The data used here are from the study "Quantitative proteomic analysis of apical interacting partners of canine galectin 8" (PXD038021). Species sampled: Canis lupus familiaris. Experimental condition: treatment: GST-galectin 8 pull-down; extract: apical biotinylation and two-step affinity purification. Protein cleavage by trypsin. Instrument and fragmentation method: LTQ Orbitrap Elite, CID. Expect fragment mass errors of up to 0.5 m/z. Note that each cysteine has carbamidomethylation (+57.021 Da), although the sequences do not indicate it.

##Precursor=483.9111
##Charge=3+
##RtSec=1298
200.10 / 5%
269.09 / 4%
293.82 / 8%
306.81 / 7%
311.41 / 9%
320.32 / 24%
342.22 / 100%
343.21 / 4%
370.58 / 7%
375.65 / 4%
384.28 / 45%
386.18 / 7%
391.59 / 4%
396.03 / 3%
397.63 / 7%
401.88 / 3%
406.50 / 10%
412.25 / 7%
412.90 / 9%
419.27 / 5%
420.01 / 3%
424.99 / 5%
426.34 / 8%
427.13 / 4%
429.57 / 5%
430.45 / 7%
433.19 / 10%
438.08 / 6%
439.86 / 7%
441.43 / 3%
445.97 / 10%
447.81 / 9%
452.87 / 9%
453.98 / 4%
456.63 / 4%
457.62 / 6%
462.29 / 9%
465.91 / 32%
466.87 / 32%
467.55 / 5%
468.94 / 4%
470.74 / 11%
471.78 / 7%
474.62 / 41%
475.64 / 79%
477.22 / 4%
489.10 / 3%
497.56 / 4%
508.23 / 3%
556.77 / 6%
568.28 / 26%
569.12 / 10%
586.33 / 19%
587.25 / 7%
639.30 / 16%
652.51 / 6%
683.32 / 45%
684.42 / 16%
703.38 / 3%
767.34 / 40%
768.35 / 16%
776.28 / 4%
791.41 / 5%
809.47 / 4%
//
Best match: RGPDAAAQPPGGAER
Confidence: very high
Modifications: none
Elemental formula: C59H96N22O21
Calculated mass: 1448.7120 Da
Precursor mass error: -0.4 ppm
Matched intensity: 46%
Neutral mass: 1448.711 Da
Fragment ions: 320.32 (b7++), 342.22 (y7++), 384.28 (b8++), 406.50 (y8++), 426.34 (b4), 477.22 (y10++), 568.28 (b6), 569.12 (b6 iso1), 586.33 (y6), 587.25 (y6 iso1), 639.30 (b7), 683.32 (y7), 684.42 (y7 iso1), 767.34 (b8), 768.35 (b8 iso1)